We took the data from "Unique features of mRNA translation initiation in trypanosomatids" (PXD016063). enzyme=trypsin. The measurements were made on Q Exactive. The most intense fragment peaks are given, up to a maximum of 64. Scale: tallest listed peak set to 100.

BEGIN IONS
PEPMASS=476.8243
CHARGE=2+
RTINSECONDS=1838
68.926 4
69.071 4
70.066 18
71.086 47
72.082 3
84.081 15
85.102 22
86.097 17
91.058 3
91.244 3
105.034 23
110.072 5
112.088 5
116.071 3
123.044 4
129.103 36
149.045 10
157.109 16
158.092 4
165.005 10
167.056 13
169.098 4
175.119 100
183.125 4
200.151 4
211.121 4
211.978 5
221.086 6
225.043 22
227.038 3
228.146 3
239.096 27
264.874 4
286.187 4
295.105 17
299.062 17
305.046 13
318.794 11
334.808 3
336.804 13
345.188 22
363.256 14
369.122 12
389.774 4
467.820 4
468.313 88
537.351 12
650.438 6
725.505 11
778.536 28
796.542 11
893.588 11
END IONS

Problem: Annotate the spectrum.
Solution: 175.119 (y1), 725.505 (y6), 363.256 (y6^2), 796.542 (y7), 228.146 (b2), 537.351 (b5), 650.438 (b6), 778.536 (b7), 389.774 (b7^2), 157.109 (y1-18), 158.092 (y1-17), 286.187 (y2-17), 211.121 (b2-17), 200.151 (a2), 467.820 (prec-18^2), 468.313 (prec-17^2), 169.098 (internal AP), 70.066 (immonium P), 72.082 (immonium V), 84.081 (immonium K-17), 86.097 (immonium L/I), 112.088 (immonium R-17)

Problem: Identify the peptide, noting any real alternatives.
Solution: RAPVLLKR
Posterior probability: 0.98

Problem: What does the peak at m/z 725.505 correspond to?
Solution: m/z 725.505, ion y6, the last 6 residues (PVLLKR), charge 1+.

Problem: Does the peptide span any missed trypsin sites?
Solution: 2 in total, after R1 and K7.